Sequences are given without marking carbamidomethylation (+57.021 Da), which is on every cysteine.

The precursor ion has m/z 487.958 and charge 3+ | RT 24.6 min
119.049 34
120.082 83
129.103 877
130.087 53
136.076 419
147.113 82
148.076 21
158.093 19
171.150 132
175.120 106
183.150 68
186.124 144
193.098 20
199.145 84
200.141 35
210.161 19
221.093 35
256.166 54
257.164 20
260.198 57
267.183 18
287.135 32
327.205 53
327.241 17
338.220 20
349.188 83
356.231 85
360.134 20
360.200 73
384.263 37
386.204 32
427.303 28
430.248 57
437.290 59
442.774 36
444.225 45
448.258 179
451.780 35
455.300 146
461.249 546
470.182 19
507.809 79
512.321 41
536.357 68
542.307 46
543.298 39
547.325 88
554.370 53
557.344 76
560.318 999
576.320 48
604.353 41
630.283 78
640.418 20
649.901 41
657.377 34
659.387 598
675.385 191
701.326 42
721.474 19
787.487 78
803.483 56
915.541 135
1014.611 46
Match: YGKVVGAKVVTNAR [99%]
Chemical formula: C65H112N20O18
Calculated monoisotopic mass: 1460.8463 Da
Intensity explained: 71%
Observed mass: 1460.852 Da
Residues the ladder does not order: N12-A13
Identified fragments:
* 136.076 = Y immonium
* 158.093 = y(1)-NH3
* 171.150 = int(VV-CO)
* 175.120 = y(1)
* 186.124 = int(GK)
* 193.098 = a(2)
* 199.145 = int(VV)
* 200.141 = int(AK)
* 221.093 = b(2)
* 256.166 = int(VVG)
* 257.164 = int(GAK)
* 287.135 = int(TNA)
* 327.205 = int(VVGA)
* 327.241 = int(KVV)
* 349.188 = b(3)
* 356.231 = int(VGAK)
* 360.200 = y(3)
* 384.263 = int(GKVV)
* 386.204 = int(VTNA)
* 430.248 = b(4)-H2O
* 442.774 = b(9)-H2O++
* 444.225 = y(4)-NH3
* 448.258 = b(4)
* 451.780 = b(9)++
* 461.249 = y(4)
* 507.809 = y(10)++
* 542.307 = y(5)-H2O
* 547.325 = b(5)
* 557.344 = y(11)++
* 560.318 = y(5)
* 604.353 = b(6)
* 649.901 = y(13)++
* 657.377 = b(7)-H2O
* 659.387 = y(6)
* 675.385 = b(7)
* 787.487 = y(7)
* 803.483 = b(8)
* 915.541 = y(9)
* 1014.611 = y(10)

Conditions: The analysed material came from Homo sapiens. Proteins were digested with trypsin. Fragment ions were generated by HCD.